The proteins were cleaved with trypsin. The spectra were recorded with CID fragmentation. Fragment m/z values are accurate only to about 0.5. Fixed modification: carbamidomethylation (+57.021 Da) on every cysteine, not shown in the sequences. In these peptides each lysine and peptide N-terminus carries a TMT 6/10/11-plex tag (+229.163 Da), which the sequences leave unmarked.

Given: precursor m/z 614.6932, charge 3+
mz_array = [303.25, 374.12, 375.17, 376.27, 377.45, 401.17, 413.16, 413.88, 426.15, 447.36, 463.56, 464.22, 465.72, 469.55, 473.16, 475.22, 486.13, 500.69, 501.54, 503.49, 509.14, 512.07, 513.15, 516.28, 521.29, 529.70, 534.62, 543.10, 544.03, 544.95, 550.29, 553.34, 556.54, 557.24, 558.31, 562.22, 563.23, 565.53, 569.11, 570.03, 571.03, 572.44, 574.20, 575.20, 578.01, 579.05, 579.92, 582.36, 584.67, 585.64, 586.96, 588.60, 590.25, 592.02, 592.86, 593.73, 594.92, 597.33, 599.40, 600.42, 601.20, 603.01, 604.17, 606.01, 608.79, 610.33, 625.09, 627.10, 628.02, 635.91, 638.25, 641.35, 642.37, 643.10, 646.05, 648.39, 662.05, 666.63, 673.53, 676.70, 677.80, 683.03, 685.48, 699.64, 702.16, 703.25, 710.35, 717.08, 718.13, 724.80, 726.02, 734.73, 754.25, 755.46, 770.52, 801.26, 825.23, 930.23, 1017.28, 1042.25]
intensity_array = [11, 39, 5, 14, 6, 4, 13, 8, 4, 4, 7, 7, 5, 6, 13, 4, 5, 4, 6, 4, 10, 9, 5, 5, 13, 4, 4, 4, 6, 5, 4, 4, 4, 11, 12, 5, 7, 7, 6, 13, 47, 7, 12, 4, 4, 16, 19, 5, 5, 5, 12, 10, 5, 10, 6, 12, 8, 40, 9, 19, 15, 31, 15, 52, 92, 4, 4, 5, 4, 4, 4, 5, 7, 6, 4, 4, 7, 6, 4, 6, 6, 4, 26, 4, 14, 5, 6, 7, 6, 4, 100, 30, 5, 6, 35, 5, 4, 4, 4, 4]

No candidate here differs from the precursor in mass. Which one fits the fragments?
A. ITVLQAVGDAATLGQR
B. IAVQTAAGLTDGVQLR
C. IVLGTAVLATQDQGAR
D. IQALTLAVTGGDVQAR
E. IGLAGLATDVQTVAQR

Answer: E, IGLAGLATDVQTVAQR. Per candidate, the matched b and y ions number 7 for A, 5 for B, 3 for C, 5 for D and 16 for E.

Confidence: almost certain
Matched peaks:
y2: 303.25
y3: 374.12
y3 M+1: 375.17
y4: 473.16
y9^2: 509.14
b9^2: 521.29
y5-NH3: 557.24
b10^2: 571.03
y5: 574.20
y5 M+1: 575.20
p-H2O^3: 608.79
b5: 641.35
b12^2: 685.48
y6: 702.16
y6 M+1: 703.25
b13-H2O^2: 726.02
b13^2: 734.73
b14^2: 770.52
y7: 801.26